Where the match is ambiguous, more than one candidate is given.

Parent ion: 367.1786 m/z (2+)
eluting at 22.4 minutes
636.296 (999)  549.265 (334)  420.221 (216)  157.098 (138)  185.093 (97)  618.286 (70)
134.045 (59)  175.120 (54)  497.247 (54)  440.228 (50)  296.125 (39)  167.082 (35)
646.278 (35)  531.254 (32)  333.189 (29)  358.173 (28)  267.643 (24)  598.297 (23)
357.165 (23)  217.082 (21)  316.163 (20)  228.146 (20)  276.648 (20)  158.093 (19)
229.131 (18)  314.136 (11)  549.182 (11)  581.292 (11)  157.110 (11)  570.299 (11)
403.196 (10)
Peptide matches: {"PSESSAR": "99%"}
PTMs: none | Bonds covered: 5 of 6 | Organism: Homo sapiens | Residues whose order the peaks leave open: S5-A6
Identified fragments: 175.120: y1 +R, 333.189: y3 +SA, 420.221: y4 +S, 549.265: y5 +E, 636.296: y6 +S, 185.093: b2 +PS, 314.136: b3 +E, 157.110: y1-H2O, 158.093: y1-NH3, 228.146: y2-H2O, 229.131: y2-NH3, 316.163: y3-NH3, 403.196: y4-NH3, 531.254: y5-H2O, 618.286: y6-H2O, 167.082: b2-H2O, 296.125: b3-H2O, 157.098: a2, 358.173: parent-H2O++, 217.082: internal SE

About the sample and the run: The sample was sourced from Homo sapiens. Digestion: trypsin. Ion dissociation was performed by HCD.